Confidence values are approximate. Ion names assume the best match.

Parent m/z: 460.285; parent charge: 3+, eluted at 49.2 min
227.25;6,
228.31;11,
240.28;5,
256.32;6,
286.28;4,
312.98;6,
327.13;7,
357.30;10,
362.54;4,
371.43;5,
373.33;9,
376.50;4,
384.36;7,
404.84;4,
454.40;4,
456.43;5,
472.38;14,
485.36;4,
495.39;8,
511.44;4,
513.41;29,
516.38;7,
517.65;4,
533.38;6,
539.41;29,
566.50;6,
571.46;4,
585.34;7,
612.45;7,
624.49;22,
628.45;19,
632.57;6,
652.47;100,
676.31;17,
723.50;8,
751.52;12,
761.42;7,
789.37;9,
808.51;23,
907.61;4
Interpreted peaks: 373.33 = y3, 472.38 = y4, 571.46 = y5, 286.28 = y5++, 628.45 = y6, 456.43 = y9++, 371.43 = b3, 539.41 = b5, 652.47 = b6, 751.52 = b7, 376.50 = b7++, 808.51 = b8, 404.84 = b8++, 907.61 = b9, 632.57 = b12++, 227.25 = y2-H2O, 511.44 = a5
Best match: TLRPALVGVVKEP [99%]
Mods: none; Calculated monoisotopic mass: 1377.8344 Da; Explained intensity: 56%; Cleavages seen: 9 of 12; From protein: GrpE protein homolog (GRPEL1, A0A6J0TGQ4); Taxon: Pogona vitticeps; Order taken from the database: T1-R3, K11-E12

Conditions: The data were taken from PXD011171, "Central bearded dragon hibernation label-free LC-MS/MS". Species: Pogona vitticeps. The protease here was trypsin. Acquisition instrument: Orbitrap Fusion Lumos. The fragment scans are low resolution (about ±0.5 m/z).